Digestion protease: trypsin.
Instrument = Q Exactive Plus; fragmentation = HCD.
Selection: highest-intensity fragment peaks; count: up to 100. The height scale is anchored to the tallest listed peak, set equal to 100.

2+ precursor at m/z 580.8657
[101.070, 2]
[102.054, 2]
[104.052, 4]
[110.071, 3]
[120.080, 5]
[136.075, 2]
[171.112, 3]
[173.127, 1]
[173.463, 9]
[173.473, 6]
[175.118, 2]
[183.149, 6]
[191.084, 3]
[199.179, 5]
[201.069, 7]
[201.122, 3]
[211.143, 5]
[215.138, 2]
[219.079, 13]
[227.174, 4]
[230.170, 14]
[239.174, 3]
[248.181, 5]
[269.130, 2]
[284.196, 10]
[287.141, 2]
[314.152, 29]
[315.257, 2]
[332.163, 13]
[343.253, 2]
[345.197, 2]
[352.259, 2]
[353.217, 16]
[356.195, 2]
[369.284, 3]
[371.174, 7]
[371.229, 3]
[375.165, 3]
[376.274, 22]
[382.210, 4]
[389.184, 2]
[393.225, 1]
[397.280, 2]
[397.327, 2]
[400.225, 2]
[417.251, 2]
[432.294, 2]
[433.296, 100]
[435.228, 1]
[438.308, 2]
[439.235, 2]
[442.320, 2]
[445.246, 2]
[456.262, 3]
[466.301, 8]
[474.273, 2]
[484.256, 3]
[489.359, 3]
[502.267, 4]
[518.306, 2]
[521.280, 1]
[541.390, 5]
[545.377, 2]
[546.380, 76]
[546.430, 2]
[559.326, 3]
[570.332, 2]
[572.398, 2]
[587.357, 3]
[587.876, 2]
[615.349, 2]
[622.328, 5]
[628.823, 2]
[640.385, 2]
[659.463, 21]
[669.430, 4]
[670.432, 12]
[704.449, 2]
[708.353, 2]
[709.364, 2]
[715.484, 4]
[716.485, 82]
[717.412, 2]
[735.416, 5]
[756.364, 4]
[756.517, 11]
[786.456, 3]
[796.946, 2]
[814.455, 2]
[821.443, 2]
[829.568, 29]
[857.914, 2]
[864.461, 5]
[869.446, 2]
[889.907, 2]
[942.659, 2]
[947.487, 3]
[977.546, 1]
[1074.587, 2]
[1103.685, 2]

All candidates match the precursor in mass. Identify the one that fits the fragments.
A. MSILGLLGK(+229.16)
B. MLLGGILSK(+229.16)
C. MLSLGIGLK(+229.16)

MSILGLLGK(+229.16) (A). The matched b and y ions number 12 for A, 1 for B and 10 for C.

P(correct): 0.99
Labelled peaks:
  104.05 imm. M
  171.11 int. LG
  173.13 int. SI-CO
  191.08 a2
  199.18 int. IL-CO
  201.07 b2-H2O
  201.12 int. SI
  219.08 b2
  227.17 int. IL
  230.17 whole tag
  284.20 int. ILG
  314.15 b3-H2O
  332.16 b3
  371.23 int. SILG
  376.27 y1
  397.28 int. ILGL
  417.25 a4
  433.30 y2
  445.25 b4
  474.27 a5
  484.26 b5-H2O
  502.27 b5
  546.38 y3
  587.36 a6
  615.35 b6
  659.46 y4
  716.49 y5
  829.57 y6
  942.66 y7